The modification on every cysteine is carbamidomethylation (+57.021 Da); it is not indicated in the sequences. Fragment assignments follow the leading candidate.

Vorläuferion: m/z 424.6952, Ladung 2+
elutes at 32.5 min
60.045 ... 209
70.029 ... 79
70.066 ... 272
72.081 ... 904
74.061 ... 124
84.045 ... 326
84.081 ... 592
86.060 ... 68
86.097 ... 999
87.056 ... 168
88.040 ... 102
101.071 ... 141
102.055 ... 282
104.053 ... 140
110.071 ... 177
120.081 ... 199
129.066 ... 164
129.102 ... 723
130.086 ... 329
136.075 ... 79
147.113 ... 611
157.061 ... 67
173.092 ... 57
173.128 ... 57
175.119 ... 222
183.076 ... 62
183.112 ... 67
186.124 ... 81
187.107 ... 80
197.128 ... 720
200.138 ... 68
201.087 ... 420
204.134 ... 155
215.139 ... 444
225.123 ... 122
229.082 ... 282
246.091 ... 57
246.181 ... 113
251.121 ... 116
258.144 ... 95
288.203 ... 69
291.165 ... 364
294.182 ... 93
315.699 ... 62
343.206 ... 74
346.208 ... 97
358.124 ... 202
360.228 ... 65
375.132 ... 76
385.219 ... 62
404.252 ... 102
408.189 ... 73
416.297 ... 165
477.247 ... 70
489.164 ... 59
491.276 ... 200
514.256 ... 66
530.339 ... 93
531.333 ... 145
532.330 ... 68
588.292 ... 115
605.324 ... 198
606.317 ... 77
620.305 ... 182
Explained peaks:
y(1) +K	147.113
y(2) +V	246.181
y(3) +N	360.228
y(5) +EM	620.305
b(2) +(+26.02)-SD	229.082
b(3) +E	358.124
b(4) +M	489.164
y(1)-H2O	129.102
y(1)-NH3	130.086
a(1)	86.060
a(2)	201.087
int EMN	375.132
Imm-S	60.045
Imm-V	72.081
Imm-E-H2O	84.045
Imm-K-NH3	84.081
Imm-N	87.056
Imm-D	88.040
Imm-E	102.055
Imm-M	104.053
Best match: (+26.02)-SDEMNVK, 0.85
PTMs: an acetaldehyde adduct on the N-terminus
Theoretical neutral mass: 847.3746 Da
Cleavages seen: 5 of 6
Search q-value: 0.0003
Measured neutral mass: 847.376 Da
Order not shown by the fragments: S1-D2

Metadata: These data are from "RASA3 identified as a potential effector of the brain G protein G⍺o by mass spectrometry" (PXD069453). Sample organism: Mus musculus. Sample conditions: material: whole brain lysate immunoprecipitate; treatment: control IgG IP; extract: gel plug in-gel tryptic digest. The digesting enzyme was trypsin. MS/MS acquired on Q Exactive Plus.